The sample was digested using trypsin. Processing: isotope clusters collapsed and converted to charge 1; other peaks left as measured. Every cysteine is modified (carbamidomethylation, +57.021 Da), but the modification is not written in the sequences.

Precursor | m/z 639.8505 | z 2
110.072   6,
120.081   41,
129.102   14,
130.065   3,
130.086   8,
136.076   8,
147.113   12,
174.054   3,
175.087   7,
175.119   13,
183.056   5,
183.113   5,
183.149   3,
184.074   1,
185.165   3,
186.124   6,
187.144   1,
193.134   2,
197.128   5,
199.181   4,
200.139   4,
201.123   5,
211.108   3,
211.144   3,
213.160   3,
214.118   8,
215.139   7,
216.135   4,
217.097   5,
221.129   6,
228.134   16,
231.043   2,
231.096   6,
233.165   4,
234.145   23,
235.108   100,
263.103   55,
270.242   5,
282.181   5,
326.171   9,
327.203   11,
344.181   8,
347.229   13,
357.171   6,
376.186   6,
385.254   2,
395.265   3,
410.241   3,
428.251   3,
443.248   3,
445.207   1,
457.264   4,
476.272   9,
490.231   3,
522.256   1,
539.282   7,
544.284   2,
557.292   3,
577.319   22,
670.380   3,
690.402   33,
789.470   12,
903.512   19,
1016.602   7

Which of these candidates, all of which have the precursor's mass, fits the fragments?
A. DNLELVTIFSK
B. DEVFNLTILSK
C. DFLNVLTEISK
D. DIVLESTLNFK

Result: C, DFLNVLTEISK.

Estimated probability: 99%
Ions assigned: imm(F) (120.081), y1-H2O+ (129.102), y1-NH3+ (130.086), y1+ (147.113), internal-IS-H2O (183.113), internal-VL-CO (185.165), internal-NV-CO (186.124), internal-LT-CO (187.144), internal-LT-H2O (197.128), internal-LN-CO (200.139), internal-IS (201.123), internal-VL (213.160), internal-NV (214.118), internal-LT (215.139), y2-H2O+ (216.135), internal-LN (228.134), internal-TE (231.096), y2+ (234.145), a2+ (235.108), b2+ (263.103), internal-LTE-H2O (326.171), internal-LNV (327.203), internal-LTE (344.181), y3+ (347.229), b3+ (376.186), internal-NVLT (428.251), internal-VLTE (443.248), internal-LTEI (457.264), y4+ (476.272), b4+ (490.231), y5+ (577.319), y6+ (690.402), y7+ (789.470), y8+ (903.512), y9+ (1016.602)